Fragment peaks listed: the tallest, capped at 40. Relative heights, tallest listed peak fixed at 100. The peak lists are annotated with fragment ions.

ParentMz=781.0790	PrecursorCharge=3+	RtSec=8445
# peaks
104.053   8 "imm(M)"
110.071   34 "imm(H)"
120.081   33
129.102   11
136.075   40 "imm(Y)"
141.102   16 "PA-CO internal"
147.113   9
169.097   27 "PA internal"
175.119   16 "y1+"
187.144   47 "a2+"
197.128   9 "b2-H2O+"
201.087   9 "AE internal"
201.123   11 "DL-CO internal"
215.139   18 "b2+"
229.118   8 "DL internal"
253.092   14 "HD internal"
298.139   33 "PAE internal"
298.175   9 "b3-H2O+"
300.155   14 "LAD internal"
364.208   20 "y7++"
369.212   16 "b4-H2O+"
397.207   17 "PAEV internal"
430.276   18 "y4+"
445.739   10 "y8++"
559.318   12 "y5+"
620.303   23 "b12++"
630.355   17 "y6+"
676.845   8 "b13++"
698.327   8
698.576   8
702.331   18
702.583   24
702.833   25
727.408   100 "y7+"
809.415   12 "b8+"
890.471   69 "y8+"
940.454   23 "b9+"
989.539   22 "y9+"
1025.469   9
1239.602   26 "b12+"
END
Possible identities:
- TLTAVHDAMLADLVYPAEVVGR (confidence 0.99)
Modified residues: none
Explained intensity: 83%
Backbone bonds with an ion: 11 of 21
Organism: Brugia malayi
Precursor neutral mass: 2340.215 Da

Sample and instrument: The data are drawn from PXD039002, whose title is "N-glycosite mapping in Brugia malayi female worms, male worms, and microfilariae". Organism(s): Brugia malayi. Sample details: material: microfilariae; time: microfilariae; treatment: PNGase F deglycosylation in 18O water; extract: total tryptic peptides (no enrichment). The protein sample was treated with trypsin for digestion. Mass spectrometer: Q Exactive. Fragmentation method: HCD.